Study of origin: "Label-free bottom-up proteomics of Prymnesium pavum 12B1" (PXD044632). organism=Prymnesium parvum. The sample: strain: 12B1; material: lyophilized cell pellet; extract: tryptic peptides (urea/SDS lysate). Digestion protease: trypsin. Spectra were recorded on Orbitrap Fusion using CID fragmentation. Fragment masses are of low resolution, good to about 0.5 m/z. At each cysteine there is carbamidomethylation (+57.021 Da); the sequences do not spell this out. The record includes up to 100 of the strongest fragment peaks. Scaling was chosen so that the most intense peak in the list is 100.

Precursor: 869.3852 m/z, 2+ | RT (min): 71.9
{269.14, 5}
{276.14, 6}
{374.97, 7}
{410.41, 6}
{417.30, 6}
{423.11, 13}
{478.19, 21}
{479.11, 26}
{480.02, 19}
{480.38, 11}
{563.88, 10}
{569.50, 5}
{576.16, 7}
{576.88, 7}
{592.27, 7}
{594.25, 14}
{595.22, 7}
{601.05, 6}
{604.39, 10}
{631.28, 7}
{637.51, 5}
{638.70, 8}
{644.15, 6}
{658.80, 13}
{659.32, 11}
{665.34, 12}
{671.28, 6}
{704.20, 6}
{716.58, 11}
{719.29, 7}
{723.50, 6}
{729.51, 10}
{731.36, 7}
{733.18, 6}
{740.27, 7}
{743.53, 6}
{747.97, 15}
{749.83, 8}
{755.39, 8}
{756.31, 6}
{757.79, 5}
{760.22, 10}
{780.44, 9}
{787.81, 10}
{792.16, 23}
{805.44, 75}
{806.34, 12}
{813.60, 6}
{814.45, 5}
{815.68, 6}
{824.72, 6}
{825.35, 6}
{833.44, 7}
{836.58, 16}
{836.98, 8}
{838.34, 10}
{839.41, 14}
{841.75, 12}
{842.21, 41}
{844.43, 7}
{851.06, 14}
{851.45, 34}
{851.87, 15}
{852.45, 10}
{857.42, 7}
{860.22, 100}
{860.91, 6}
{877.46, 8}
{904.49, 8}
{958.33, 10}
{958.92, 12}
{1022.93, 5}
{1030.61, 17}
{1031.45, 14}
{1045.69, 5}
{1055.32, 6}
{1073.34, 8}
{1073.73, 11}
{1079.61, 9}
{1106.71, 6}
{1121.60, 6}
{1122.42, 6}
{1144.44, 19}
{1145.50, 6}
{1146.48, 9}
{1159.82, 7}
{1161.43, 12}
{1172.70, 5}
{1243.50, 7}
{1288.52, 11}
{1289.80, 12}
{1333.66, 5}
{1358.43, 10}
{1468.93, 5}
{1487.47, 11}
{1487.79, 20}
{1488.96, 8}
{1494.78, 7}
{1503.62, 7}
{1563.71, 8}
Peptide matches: {"HLEDVADTFEYQDR": "99%"}
Chemical formula: C75H108N20O28
Error: -4.8 ppm
Protein's organism: Prymnesium parvum
Observed mass: 1736.756 Da
Matched peaks:
b5-18 576.16
b5 594.25
b5+i 595.22
b6 665.34
b7 780.44
y6-18 839.41
y6 857.42
precursor-18^2 860.22
y7 958.33
y8-18 1055.32
y8 1073.34
y9 1144.44
y9+i 1145.50
y10 1243.50
y11 1358.43
y12 1487.79
y12+i 1488.96
b13 1563.71